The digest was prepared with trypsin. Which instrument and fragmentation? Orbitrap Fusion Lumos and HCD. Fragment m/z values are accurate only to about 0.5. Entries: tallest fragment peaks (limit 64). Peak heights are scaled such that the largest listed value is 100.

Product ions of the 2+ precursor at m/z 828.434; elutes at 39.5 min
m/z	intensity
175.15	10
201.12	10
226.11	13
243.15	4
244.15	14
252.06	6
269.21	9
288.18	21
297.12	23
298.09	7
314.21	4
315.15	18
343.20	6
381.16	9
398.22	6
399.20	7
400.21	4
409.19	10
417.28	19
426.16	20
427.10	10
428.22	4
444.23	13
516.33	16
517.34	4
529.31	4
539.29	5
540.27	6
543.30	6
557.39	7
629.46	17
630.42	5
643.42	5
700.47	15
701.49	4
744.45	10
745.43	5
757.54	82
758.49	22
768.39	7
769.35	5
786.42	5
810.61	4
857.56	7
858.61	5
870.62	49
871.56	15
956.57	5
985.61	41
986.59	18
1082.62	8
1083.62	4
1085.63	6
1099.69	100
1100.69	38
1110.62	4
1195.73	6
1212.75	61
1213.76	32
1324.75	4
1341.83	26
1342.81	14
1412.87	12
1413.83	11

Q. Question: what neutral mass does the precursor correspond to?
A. 1654.853 Da, where the mass equals 2 times (m/z − 1.00728).

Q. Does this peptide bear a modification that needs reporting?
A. Modifications to report: none.

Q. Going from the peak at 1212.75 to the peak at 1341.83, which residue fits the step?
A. Gap: 129.08 | Match: glutamate (E) | Residue mass: 129.04

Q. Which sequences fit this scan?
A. ENAELNDLGALVEIR
Match confidence: 0.99

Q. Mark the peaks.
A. y1 at 175.15, b2-H2O at 226.11, b2 at 244.15, y2 at 288.18, b3-H2O at 297.12, b3 at 315.15, y3-H2O at 399.20, y3 at 417.28, b4-H2O at 426.16, b4 at 444.23, y4 at 516.33, y4 isotope at 517.34, a5 at 529.31, b5-H2O at 539.29, b5-NH3 at 540.27, b5 at 557.39, y5 at 629.46, y5 isotope at 630.42, a6 at 643.42, y6 at 700.47, y6 isotope at 701.49, y7 at 757.54, y7 isotope at 758.49, b7-H2O at 768.39, b7 at 786.42, y8 at 870.62, y8 isotope at 871.56, b9 at 956.57, y9 at 985.61, y9 isotope at 986.59, y10-NH3 at 1082.62, y10-NH3 isotope at 1083.62, y10 at 1099.69, y10 isotope at 1100.69, y11-NH3 at 1195.73, y11 at 1212.75, y11 isotope at 1213.76, y12-NH3 at 1324.75, y12 at 1341.83, y12 isotope at 1342.81, y13 at 1412.87, y13 isotope at 1413.83